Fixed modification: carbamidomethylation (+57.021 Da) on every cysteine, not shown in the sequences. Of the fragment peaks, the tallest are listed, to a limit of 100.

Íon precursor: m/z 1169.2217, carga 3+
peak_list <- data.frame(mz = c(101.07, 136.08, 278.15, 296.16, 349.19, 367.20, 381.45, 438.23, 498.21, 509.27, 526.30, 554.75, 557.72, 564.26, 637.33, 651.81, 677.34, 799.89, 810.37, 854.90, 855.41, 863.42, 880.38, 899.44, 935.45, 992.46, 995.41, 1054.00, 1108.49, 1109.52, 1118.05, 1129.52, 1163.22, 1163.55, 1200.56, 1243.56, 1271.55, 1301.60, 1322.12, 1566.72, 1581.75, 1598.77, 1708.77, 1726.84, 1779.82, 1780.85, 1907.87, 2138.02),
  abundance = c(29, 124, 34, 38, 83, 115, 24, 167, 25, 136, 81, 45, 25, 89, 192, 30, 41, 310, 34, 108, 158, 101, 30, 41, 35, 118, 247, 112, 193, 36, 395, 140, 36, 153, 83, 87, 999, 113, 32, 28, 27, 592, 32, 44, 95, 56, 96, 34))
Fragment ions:
101.07  immonium Q
136.08  immonium Y
278.15  PPT-H2O internal
296.16  PPT internal
367.20  PPTA internal
438.23  PPTAA internal
498.21  b8(2+)
509.27  PPTAAA internal
554.75  b9(2+)
564.26  y5
677.34  y6
799.89  y14(2+)
810.37  b14-H2O(2+)
854.90  b15(2+)
855.41  y15-NH3(2+)
863.42  y7
880.38  b7
899.44  y16(2+)
992.46  y8
995.41  b8
1108.49  b9
1118.05  y21(2+)
1129.52  y9
1163.22  parent-H2O(3+)
1163.55  parent-NH3(3+)
1200.56  y10
1243.56  a10
1271.55  b10
1301.60  y11
1322.12  b24(2+)
1566.72  b13
1581.75  y14-NH3
1598.77  y14
1708.77  b15
1726.84  y15
1779.82  b16
1780.85  y16-NH3
1907.87  b17
2138.02  y20
Peptide call: RSESYQEDIYPPTAAAQPSLTAHEWLSGMNR
Confidence in the match: 0.99
PTMs: none
Molecular formula: C152H229N43O51S
Calculated mass: 3504.6368 Da
Intensity explained: 89%
Protein match: Coronin-2A (Coro2a, Q8C0P5)
Location: 360-390
Protein's organism: Mus musculus
Measured neutral mass: 3504.643 Da
Order not fixed by the main ion series: R1-E7, P12-T13, P18-L20, S27-R31

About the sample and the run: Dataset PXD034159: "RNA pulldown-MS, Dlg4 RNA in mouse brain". organism=Mus musculus. Conditions of this sample: material: brain lysate; extract: RNA pulldown eluate (biotin elution). The proteins were cleaved with trypsin. Mass spectrometer used: Q Exactive HF.